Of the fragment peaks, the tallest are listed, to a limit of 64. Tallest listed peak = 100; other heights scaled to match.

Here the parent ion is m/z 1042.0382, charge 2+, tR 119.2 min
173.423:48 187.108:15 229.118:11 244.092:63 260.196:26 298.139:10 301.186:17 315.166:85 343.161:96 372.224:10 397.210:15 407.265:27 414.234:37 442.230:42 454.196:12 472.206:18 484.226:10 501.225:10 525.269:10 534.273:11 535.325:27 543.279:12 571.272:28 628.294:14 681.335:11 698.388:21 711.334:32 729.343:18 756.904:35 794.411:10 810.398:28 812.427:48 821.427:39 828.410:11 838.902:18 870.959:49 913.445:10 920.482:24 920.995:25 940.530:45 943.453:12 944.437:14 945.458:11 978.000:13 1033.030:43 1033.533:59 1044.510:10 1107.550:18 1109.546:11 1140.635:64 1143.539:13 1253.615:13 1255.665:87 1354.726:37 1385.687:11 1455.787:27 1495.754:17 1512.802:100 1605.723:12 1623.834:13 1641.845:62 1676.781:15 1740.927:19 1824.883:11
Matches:
#1 AGDVVEGTVDSLKNYGAFIK | 0.99
Modifications: none
Molecular formula: C93H147N23O31
Calculated monoisotopic mass: 2082.0633 Da
Explained intensity: 81%
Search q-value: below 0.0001
Protein match: S1 RNA binding domain protein (CLOSTASPAR_06517, C0DB62)
Position in protein: 155-174
Order taken from the database: A1-G2, S11-L12, G16-A17, I19-K20
What each peak is: int VE 229.118, b3 244.092, y2 260.196, a4 315.166, b4 343.161, y3 407.265, a5 414.234, b5 442.230, y5 535.325, a6 543.279, b6 571.272, b7 628.294, y6 698.388, b8-H2O 711.334, b8 729.343, y14^2 756.904, b9-H2O 810.398, y7 812.427, y15^2 821.427, b9 828.410, b17^2 838.902, y16^2 870.959, y17^2 920.482, y8 940.530, y18^2 978.000, p-H2O^2 1033.030, p-NH3^2 1033.533, y10 1140.635, b12 1143.539, b13-H2O 1253.615, y11 1255.665, y12 1354.726, b14 1385.687, y13 1455.787, y14-NH3 1495.754, y14 1512.802, y15-H2O 1623.834, y15 1641.845, b17 1676.781, y16 1740.927

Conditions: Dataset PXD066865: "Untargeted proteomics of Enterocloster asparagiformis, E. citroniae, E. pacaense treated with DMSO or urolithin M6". Recorded for this sample: material: cell lysate; treatment: vehicle (DMSO); time: 4 h. The proteins had been digested by trypsin. Acquisition was done on Orbitrap Fusion.